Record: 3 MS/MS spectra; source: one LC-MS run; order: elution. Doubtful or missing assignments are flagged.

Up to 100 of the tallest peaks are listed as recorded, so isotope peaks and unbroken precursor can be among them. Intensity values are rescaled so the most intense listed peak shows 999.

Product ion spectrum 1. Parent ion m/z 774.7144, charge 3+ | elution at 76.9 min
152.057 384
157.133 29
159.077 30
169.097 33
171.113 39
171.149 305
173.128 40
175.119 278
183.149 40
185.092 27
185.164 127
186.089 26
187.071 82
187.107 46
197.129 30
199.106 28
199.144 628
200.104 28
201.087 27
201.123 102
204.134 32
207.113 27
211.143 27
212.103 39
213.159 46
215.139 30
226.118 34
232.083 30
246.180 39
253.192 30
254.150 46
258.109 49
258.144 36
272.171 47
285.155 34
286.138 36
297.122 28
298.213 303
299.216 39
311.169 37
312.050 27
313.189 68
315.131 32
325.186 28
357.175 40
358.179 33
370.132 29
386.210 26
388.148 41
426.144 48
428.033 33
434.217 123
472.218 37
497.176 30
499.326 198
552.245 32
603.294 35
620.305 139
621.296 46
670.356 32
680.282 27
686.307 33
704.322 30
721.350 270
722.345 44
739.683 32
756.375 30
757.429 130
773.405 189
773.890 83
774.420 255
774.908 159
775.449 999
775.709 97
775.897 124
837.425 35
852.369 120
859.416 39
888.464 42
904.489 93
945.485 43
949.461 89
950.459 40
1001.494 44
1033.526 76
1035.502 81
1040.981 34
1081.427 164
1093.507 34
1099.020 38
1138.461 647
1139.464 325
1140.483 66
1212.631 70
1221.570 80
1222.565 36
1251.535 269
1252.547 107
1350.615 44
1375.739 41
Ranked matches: none found
Some peaks fit a peptide that may have been co-isolated: VVVIGGGDTAMDC(cam)VR (2+), giving y1 175.119, b2 199.144, b3 298.213, y3 434.217, y5 680.282, y7 852.369, y11 1138.461, y13 1350.615

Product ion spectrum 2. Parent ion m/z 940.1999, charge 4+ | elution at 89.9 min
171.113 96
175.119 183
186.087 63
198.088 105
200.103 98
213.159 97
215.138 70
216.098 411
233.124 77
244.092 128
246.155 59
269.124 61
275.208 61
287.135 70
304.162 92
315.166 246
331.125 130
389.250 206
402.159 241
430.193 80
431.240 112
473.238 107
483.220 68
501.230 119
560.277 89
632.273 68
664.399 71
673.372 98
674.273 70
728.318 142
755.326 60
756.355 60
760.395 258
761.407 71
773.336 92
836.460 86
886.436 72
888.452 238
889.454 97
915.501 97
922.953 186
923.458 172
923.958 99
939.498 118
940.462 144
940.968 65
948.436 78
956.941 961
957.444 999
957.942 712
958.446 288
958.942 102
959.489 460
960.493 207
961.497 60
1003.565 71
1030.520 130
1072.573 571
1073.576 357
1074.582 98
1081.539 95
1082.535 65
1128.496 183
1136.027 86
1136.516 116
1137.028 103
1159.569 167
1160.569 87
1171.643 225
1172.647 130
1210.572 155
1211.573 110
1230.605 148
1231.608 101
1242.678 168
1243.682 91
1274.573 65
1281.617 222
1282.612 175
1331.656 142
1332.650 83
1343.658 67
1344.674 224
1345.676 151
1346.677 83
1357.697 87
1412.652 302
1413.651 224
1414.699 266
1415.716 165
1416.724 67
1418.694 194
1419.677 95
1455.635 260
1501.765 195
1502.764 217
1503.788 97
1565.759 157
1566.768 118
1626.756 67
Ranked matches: unknown

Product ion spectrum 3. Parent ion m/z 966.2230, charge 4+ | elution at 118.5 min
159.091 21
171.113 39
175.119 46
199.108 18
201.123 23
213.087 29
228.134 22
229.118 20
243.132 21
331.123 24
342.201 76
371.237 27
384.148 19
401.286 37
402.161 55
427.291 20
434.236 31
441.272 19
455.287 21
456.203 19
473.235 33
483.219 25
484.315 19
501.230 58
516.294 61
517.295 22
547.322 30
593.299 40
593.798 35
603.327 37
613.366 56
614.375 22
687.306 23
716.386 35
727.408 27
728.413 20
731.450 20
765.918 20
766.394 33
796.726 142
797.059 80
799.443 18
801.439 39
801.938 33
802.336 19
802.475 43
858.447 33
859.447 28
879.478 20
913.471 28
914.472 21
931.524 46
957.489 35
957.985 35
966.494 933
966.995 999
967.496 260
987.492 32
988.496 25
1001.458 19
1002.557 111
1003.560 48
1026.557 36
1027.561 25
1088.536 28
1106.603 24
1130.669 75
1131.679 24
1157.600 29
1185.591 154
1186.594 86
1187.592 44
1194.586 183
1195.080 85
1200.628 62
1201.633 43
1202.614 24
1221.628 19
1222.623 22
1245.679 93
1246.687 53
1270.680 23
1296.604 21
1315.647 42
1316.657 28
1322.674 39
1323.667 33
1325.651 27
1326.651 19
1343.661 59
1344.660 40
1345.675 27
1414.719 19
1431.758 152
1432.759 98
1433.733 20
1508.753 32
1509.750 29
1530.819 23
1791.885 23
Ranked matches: none found
Some peaks fit a peptide that may have been co-isolated: AGSDAVWDKAEAALLSATR (2+), giving y1 175.119, b4 331.123, b5 402.161, y4 434.236, b6 501.230, y5 547.322, b7 687.306, b8 802.336, y8 802.475, y9 931.524, y10 1002.557, y12 1245.679, y13 1431.758, y14 1530.819

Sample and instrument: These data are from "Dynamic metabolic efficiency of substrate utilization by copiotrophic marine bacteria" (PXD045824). The study's record names Alteromonas macleodii and Ruegeria pomeroyi DSS-3. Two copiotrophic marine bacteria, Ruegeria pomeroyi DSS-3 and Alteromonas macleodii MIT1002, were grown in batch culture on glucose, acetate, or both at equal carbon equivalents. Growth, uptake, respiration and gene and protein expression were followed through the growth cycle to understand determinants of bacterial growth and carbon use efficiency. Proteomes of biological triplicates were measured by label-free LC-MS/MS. Experimental condition: strain: DSS-3; material: cells; medium: glucose + acetate. For digestion, trypsin was used. Note that the instrument was Orbitrap Fusion.